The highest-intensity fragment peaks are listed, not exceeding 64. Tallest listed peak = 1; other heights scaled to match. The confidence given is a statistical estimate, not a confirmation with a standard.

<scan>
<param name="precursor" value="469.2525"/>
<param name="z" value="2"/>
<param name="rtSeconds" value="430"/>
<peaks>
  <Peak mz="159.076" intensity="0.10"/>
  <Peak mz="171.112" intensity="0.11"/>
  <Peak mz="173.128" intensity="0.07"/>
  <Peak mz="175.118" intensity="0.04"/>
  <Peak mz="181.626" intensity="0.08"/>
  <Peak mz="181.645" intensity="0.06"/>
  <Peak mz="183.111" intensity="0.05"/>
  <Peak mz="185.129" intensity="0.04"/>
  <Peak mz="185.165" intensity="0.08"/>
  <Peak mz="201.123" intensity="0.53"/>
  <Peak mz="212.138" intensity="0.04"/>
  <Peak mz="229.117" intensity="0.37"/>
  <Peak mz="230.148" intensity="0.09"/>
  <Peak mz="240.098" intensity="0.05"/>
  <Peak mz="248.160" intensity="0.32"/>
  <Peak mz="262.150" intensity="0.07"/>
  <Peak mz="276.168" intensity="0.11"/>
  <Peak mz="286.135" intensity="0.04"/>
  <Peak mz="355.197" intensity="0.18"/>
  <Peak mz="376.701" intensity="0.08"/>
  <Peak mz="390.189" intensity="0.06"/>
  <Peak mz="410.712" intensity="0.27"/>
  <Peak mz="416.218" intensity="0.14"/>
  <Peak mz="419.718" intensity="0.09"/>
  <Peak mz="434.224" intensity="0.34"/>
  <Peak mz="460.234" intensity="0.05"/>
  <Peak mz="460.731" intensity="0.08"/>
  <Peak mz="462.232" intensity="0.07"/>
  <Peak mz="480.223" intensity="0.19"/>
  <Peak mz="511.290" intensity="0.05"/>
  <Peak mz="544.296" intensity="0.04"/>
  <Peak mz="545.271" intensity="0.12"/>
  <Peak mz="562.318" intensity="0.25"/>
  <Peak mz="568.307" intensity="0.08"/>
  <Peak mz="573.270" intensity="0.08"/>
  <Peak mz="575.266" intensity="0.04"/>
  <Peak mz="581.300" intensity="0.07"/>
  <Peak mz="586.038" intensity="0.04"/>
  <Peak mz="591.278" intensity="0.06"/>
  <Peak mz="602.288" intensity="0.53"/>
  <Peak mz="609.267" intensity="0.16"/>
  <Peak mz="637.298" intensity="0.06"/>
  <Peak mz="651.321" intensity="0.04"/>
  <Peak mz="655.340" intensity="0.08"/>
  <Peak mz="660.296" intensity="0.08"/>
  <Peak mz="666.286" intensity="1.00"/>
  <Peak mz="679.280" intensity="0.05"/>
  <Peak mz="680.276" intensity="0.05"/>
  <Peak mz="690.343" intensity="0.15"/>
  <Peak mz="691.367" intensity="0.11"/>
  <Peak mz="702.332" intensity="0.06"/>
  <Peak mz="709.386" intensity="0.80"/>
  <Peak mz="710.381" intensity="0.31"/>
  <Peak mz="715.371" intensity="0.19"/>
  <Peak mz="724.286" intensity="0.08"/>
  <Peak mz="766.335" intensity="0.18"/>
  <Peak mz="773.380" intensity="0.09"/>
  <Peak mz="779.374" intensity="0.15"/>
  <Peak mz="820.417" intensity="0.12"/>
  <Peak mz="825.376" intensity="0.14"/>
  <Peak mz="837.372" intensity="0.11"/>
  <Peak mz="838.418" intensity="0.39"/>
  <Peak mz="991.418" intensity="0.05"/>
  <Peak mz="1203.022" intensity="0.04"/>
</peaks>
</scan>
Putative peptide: VEFKGETK
Probability: 99%
Elemental formula: C42H68N10O14 | Explained intensity: 39% | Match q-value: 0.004 | Measured neutral mass: 936.490 Da | Specificity: one end was not made by the enzyme | Residues the ladder does not order: G5-E6, T7-K8
Assignments: a2 = 201.123, b2 = 229.117, y2-H2O = 230.148, y2 = 248.160, internal-FK = 276.168, y6^2 = 355.197, y7-H2O^2 = 410.712, y7^2 = 419.718, y4 = 434.224, internal-EFKG = 462.232, y5 = 562.318, b6 = 690.343, y6 = 709.386, b7-H2O = 773.380, y7-H2O = 820.417

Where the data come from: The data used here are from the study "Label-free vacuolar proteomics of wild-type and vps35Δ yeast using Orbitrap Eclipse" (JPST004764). The biological material was derived from Saccharomyces cerevisiae. Experimental condition: strain: BY4741; material: isolated vacuoles; genotype: wild type; time: stationary phase. Proteins were cut into peptides with trypsin. Fragmentation: HCD; instrument: Orbitrap Eclipse.